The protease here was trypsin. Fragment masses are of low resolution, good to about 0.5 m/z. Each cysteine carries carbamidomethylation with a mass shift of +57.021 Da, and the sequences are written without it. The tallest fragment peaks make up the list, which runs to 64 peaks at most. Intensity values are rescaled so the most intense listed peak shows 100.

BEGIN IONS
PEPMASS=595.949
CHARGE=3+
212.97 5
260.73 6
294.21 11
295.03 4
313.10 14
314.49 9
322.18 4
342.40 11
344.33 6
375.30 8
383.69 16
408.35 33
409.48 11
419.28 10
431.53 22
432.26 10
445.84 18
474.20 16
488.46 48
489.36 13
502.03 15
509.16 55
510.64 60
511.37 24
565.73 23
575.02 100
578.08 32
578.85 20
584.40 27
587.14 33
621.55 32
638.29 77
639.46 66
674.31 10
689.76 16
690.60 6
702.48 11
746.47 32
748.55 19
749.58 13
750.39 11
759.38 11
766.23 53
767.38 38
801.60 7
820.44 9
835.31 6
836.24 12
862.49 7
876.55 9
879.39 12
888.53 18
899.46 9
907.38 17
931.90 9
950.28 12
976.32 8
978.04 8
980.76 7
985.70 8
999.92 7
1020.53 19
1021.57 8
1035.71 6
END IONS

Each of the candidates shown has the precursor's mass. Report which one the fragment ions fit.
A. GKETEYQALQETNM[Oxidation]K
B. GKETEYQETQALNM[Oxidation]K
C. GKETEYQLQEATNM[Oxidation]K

A, GKETEYQALQETNM[Oxidation]K. b and y ions matched: 18 for A, 9 for B and 11 for C.

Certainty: secure
Assigned peaks:
m/z 575.02: b10++
m/z 638.29: y5
m/z 510.64: b9++
m/z 509.16: y4
m/z 766.23: y6
m/z 408.35: y3
m/z 621.55: y10++
m/z 565.73: b10-H2O++
m/z 1020.53: b9
m/z 907.38: b8
m/z 689.76: b12++
m/z 383.69: y6++
m/z 950.28: y8
m/z 879.39: y7
m/z 836.24: b7
m/z 294.21: y2
m/z 409.48: y3 M+1
m/z 820.44: b14++
m/z 1021.57: b9 M+1